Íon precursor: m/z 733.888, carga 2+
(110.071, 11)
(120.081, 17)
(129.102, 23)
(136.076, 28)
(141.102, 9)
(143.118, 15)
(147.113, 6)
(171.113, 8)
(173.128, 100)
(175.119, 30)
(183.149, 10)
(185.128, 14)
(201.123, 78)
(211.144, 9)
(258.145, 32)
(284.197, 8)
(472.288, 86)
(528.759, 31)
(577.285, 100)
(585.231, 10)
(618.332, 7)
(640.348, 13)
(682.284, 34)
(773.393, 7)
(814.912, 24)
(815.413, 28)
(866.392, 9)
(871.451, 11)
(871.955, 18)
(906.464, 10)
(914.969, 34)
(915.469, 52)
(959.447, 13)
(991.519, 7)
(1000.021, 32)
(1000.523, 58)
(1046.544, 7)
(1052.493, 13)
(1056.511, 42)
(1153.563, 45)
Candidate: TVLPPGEWDPSIR
Confidence in the match: 0.99
Calculated monoisotopic mass: 1465.7565 Da | Intensity explained: 53% | Cleavages seen: 6 of 12 | Observed mass: 1465.761 Da | Order not fixed by the main ion series: T1-V2, P5-E7, W8-D9, P10-I12
Fragment ions: y(1) = 175.119; y(4) = 472.288; y(6) = 773.393; y(9) = 1056.511; y(9)²⁺ = 528.759; y(10) = 1153.563; y(10)²⁺ = 577.285; b(2) = 201.123; a(2) = 173.128; int(LP-CO) = 183.149; int(LP) = 211.144; int(PGEWD) = 585.231; int(PPGEWD) = 682.284

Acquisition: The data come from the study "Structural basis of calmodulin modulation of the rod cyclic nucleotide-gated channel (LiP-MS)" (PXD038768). The sample derives from Bos taurus. The sample: material: rod outer segment membranes. The proteins had been digested by trypsin. Acquisition: HCD on Orbitrap Exploris 480.